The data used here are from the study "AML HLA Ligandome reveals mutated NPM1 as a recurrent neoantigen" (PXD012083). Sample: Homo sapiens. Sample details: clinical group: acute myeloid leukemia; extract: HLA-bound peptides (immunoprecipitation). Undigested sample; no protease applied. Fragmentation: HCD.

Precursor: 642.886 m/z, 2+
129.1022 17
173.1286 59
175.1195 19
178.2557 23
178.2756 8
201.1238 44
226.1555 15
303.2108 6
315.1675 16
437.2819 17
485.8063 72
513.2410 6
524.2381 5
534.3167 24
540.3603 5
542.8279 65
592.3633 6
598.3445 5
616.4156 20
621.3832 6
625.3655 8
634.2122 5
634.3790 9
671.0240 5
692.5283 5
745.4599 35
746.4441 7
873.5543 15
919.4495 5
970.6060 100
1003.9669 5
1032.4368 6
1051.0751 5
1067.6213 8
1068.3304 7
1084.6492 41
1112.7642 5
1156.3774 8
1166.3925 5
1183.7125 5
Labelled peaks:
mz,ion
175.1195,y1 +R
303.2108,y2 +K
616.4156,y5 +SIL
745.4599,y6 +E
873.5543,y7 +K
437.2819,y7 2+
970.6060,y8 +P
485.8063,y8 2+
1084.6492,y9 +N
542.8279,y9 2+
1183.7125,y10 +V
592.3633,y10 2+
201.1238,b2 +TV
315.1675,b3 +N
1067.6213,y9-NH3
534.3167,y9-NH3 2+
173.1286,a2
634.3790,precursor-NH3 2+
226.1555,int(PK)
Possible sequences: {"TVNPKESILKR": "confident"}
Modified residues: none; Calculated mass: 1283.7561 Da; Explained intensity: 79%; Backbone bonds with an ion: 8 of 10; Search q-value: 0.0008; Protein match: Retinoblastoma-associated protein (RB1, P06400); Organism: Homo sapiens; Residues the ladder does not order: S7-L9